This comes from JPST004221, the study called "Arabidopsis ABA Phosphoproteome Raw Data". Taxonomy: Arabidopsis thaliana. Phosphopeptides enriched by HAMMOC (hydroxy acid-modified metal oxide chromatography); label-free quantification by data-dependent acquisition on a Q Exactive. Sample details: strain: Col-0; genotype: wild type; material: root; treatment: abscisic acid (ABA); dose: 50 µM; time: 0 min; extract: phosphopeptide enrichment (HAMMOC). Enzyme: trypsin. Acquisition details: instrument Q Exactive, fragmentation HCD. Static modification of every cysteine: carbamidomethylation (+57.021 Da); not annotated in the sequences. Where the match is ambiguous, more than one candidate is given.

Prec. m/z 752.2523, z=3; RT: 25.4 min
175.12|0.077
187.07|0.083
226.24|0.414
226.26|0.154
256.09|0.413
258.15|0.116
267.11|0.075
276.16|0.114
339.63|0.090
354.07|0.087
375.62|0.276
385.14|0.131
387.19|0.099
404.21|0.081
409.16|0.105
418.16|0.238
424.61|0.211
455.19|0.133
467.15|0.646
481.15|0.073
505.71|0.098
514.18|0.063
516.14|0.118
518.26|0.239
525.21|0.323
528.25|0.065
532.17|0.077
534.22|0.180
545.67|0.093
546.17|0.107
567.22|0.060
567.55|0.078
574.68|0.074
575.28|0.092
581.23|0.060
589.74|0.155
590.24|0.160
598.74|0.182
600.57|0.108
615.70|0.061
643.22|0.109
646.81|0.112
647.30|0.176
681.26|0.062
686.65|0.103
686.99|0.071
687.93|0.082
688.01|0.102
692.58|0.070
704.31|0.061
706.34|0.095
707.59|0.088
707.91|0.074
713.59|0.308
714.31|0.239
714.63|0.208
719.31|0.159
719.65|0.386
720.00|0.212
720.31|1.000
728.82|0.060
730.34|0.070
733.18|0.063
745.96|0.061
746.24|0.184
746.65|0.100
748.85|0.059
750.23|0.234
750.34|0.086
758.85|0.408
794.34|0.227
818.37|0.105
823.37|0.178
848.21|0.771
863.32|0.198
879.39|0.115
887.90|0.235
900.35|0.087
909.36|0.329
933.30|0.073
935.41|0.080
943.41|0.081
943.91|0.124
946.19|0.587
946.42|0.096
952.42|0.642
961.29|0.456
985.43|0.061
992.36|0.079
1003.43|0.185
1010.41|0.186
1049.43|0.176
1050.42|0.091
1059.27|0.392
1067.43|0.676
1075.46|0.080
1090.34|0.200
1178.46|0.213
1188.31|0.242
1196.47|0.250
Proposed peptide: HEDS[+79.9663]DS[+79.9663]DIEGTDM[+15.9949]ENQEK
Estimated probability: 0.99
PTMs: phosphorylation on S4, phosphorylation on S6 and oxidation on M13; Calculated monoisotopic mass: 2253.7294 Da; Bond coverage: 11 of 17; From protein: Dehydrodolichyl diphosphate synthase 6 (At2g17570, Q8S2T1); Precursor neutral mass: 2253.735 Da; Order not shown by the fragments: H1-E2, D3-D7, E17-K18
Fragment annotation:
276.16  y2
404.21  y3
518.26  y4
647.30  y5
794.34  y6
909.36  y7
455.19  y7(2+)
1010.41  y8
505.71  y8(2+)
1067.43  y9
534.22  y9(2+)
1196.47  y10
598.74  y10(2+)
267.11  b2
946.19  b7
1059.27  b8
1188.31  b9
258.15  y2-H2O
387.19  y3-NH3
730.34  y6-CH4SO
1003.43  y9-CH4SO
1049.43  y9-H2O
525.21  y9-H2O(2+)
1178.46  y10-H2O
589.74  y10-H2O(2+)
733.18  b6-H3PO4
848.21  b7-H3PO4
424.61  b7-H3PO4(2+)
961.29  b8-H3PO4
481.15  b8-H3PO4(2+)
1090.34  b9-H3PO4
545.67  b9-H3PO4(2+)
187.07  internal-EG
546.17  b9-H3PO4(2+) isotope
590.24  y10-H2O(2+) isotope